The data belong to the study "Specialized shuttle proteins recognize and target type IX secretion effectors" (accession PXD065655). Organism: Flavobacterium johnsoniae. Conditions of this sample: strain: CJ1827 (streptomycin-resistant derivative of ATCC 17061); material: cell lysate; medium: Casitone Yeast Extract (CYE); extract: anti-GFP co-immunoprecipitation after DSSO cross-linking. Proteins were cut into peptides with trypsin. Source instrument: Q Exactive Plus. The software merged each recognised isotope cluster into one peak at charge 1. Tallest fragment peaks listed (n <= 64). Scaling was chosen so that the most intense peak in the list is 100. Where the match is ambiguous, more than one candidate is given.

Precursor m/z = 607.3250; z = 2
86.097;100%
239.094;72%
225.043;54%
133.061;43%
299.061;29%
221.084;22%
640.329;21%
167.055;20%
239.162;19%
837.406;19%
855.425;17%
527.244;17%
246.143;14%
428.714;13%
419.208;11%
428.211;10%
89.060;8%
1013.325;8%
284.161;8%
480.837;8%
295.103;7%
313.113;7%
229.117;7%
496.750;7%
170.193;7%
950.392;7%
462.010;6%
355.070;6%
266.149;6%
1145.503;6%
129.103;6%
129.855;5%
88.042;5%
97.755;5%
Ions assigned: 133.061 -> y1+ +N; 246.143 -> y2+ +L; 284.161 -> b2+ +[+42.0106]-LQ; 527.244 -> b4+ +DQ; 640.329 -> b5+ +L; 855.425 -> b7+ +NT; 229.117 -> y2-NH3+; 266.149 -> b2-H2O+; 837.406 -> b7-H2O+; 86.097 -> immonium L/I
Match: [+42.0106]-LQDQLNTLLN (moderate, 80%)
Neutral mass: 1212.635 Da